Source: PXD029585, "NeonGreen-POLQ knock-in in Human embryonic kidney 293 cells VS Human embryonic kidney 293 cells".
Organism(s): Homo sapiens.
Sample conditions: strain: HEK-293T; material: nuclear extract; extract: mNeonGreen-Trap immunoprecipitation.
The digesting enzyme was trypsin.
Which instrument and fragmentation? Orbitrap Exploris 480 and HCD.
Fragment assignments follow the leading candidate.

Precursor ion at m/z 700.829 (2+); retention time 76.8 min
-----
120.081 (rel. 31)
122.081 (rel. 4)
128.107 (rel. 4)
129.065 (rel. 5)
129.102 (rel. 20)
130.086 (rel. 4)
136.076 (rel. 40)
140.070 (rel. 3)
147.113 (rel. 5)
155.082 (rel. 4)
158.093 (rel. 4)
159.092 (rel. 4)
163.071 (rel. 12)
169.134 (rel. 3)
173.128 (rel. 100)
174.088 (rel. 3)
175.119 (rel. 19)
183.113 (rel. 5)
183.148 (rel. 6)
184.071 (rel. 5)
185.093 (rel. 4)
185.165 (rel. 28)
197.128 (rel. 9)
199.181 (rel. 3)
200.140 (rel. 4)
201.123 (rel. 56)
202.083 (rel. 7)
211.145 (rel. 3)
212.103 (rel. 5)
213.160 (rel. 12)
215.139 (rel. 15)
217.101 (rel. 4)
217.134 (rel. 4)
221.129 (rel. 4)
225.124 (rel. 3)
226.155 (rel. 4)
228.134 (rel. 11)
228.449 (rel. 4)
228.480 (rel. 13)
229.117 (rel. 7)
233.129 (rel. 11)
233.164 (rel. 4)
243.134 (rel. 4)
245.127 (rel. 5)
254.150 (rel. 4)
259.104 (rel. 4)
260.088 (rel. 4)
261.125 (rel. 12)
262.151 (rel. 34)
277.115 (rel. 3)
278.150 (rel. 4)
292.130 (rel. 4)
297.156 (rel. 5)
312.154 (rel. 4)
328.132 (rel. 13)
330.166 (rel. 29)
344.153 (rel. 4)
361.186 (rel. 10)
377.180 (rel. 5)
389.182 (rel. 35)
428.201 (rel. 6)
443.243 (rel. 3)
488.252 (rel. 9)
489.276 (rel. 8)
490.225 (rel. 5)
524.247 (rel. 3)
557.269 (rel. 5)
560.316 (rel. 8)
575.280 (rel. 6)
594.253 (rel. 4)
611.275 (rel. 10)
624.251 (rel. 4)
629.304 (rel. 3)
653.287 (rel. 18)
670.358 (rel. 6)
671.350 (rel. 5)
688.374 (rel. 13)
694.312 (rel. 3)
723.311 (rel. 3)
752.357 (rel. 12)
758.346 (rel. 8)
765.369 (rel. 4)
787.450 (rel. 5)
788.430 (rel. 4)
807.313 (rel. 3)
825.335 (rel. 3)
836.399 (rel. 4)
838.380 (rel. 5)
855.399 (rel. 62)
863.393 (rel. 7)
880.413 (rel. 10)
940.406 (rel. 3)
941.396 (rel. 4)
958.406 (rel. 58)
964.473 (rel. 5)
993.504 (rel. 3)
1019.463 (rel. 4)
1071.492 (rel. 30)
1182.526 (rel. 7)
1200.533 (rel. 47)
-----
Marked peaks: 120.081: imm. F | 158.093: y1-NH3 | 173.128: a2 | 175.119: y1 | 183.113: b2-H2O | 201.123: b2 | 215.139: internal EI-CO | 217.101: internal IC | 225.124: internal EI-H2O | 229.117: internal VE | 243.134: internal EI | 245.127: y2-NH3 | 262.151: y2 | 312.154: b3-H2O | 330.166: b3 | 377.180: y3 | 428.201: y7²⁺ | 443.243: b4 | 524.247: y4 | 594.253: y5-NH3 | 611.275: y5 | 758.346: y6 | 838.380: y7-NH3 | 855.399: y7 | 940.406: y8-H2O | 958.406: y8 | 1071.492: y9 | 1182.526: y10-H2O | 1200.533: y10
Matches:
#1 TVEICPFSFDSR | 99%
Modifications: none | Calculated monoisotopic mass: 1399.6442 Da | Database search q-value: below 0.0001 | Precursor neutral mass: 1399.643 Da | Order not shown by the fragments: T1-V2